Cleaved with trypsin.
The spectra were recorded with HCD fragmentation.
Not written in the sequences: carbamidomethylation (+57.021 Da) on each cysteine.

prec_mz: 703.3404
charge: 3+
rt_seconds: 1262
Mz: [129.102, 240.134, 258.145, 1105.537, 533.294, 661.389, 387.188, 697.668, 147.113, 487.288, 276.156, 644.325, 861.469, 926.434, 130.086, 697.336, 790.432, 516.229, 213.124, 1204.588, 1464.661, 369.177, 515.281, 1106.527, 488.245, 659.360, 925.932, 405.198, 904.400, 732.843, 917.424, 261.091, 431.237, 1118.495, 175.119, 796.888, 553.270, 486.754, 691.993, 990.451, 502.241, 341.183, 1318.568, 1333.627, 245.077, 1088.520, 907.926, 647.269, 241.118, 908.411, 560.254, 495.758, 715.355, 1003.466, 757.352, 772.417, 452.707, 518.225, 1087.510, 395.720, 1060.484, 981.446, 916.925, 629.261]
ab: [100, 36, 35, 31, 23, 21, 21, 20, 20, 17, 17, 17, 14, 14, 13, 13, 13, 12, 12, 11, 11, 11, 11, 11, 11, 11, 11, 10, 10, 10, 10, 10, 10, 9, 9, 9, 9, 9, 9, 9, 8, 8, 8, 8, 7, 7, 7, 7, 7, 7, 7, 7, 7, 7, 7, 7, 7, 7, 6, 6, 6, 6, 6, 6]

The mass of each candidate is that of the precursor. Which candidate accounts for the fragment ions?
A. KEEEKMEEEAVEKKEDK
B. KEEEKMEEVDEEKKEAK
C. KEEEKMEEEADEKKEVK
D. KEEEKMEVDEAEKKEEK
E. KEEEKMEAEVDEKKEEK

D, sequence KEEEKMEVDEAEKKEEK. Matched b and y ions: 15 for A, 17 for B, 15 for C, 31 for D and 23 for E.

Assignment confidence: 0.99
Marked peaks:
129.102: y1-H2O
240.134: b2-H2O
258.145: b2
1105.537: y9
533.294: y4
661.389: y5
387.188: b3
697.668: precursor-NH3³⁺
147.113: y1
276.156: y2
644.325: b5
861.469: y7
926.434: y15²⁺+i
130.086: y1-NH3
697.336: precursor-H2O³⁺
790.432: y6
516.229: b4
1204.588: y10
1464.661: y12
369.177: b3-H2O
515.281: y4-H2O
925.932: y15²⁺
405.198: y3
904.400: b7
732.843: y12²⁺
917.424: y15-NH3²⁺
261.091: int. ME
431.237: y7²⁺
1118.495: b9
796.888: y13²⁺
553.270: y9²⁺
486.754: y8-H2O²⁺
990.451: y16²⁺
502.241: b8²⁺
1318.568: b11
1333.627: y11
245.077: int. DE
1088.520: y9-NH3
907.926: b15-H2O²⁺
241.118: b2-NH3
908.411: b15-NH3²⁺
495.758: y8²⁺
1003.466: b8
757.352: b6-H2O
772.417: y6-H2O
452.707: b7²⁺
518.225: int. EEKM
1087.510: y9-H2O
395.720: y6²⁺
981.446: b16²⁺
916.925: b15²⁺